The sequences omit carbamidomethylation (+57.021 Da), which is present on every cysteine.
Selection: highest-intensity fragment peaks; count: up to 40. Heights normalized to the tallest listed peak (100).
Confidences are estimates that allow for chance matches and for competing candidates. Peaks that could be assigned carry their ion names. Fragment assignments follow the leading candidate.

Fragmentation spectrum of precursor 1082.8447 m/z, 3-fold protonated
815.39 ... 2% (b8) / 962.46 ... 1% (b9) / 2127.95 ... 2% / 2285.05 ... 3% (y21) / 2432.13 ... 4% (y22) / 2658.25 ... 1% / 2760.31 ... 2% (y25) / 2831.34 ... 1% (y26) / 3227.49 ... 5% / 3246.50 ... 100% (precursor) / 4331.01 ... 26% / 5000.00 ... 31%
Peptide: TADQATNLFGVSAEEEEEGAEDKKPPVNDR
Estimated confidence: tentative, 60%

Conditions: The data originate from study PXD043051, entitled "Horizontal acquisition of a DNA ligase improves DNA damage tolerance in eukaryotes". Sample source (organism): Adineta vaga. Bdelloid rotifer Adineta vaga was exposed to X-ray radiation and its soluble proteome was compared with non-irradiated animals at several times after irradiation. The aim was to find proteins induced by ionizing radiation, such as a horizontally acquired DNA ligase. The sample: material: whole animal soluble protein extract. Protein digestion was performed with trypsin. Tandem mass spectra were obtained on timsTOF Pro.